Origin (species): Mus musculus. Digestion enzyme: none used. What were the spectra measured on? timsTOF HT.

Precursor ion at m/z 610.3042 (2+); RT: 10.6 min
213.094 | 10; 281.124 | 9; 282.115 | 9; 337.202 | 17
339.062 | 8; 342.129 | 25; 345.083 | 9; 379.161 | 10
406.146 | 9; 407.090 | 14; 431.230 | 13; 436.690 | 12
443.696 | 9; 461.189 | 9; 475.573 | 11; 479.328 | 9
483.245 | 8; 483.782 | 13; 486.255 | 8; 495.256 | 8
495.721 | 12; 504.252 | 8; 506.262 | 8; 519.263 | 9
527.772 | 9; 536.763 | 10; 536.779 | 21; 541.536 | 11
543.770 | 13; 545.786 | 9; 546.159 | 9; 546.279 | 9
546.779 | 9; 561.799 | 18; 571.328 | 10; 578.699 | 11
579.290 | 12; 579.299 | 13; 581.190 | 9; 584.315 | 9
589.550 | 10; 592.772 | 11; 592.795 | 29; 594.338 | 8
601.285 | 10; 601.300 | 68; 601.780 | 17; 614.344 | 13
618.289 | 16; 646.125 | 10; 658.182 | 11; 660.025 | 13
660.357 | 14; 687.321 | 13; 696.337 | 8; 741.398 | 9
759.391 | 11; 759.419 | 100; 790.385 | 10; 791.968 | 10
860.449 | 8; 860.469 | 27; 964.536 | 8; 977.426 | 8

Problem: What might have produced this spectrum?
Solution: ETETPRPKDF
Confidence: firm, 99%
Other possibilities: none

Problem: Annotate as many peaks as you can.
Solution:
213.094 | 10 n/a; 281.124 | 9 n/a; 282.115 | 9 n/a; 337.202 | 17 n/a
339.062 | 8 n/a; 342.129 | 25 b3-H2O; 345.083 | 9 n/a; 379.161 | 10 n/a
406.146 | 9 n/a; 407.090 | 14 n/a; 431.230 | 13 n/a; 436.690 | 12 n/a
443.696 | 9 n/a; 461.189 | 9 b4; 475.573 | 11 n/a; 479.328 | 9 n/a
483.245 | 8 n/a; 483.782 | 13 n/a; 486.255 | 8 y8-H2O^2; 495.256 | 8 y8^2
495.721 | 12 n/a; 504.252 | 8 n/a; 506.262 | 8 y4; 519.263 | 9 n/a
527.772 | 9 b9^2; 536.763 | 10 n/a; 536.779 | 21 y9-H2O^2; 541.536 | 11 n/a
543.770 | 13 n/a; 545.786 | 9 y9^2; 546.159 | 9 n/a; 546.279 | 9 n/a
546.779 | 9 n/a; 561.799 | 18 n/a; 571.328 | 10 n/a; 578.699 | 11 n/a
579.290 | 12 n/a; 579.299 | 13 n/a; 581.190 | 9 n/a; 584.315 | 9 n/a
589.550 | 10 n/a; 592.772 | 11 n/a; 592.795 | 29 n/a; 594.338 | 8 int PRPKD
601.285 | 10 n/a; 601.300 | 68 prec-H2O^2; 601.780 | 17 prec-NH3^2; 614.344 | 13 n/a
618.289 | 16 n/a; 646.125 | 10 n/a; 658.182 | 11 n/a; 660.025 | 13 n/a
660.357 | 14 n/a; 687.321 | 13 n/a; 696.337 | 8 b6-H2O; 741.398 | 9 y6-H2O
759.391 | 11 n/a; 759.419 | 100 y6; 790.385 | 10 n/a; 791.968 | 10 n/a
860.449 | 8 n/a; 860.469 | 27 y7; 964.536 | 8 n/a; 977.426 | 8 n/a

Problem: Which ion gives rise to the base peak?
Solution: At m/z 759.419: y6, corresponding to the last 6 residues (PRPKDF), charge 1+.

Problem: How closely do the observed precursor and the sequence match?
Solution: m/z (calc) = 610.3013; error = +4.7 ppm.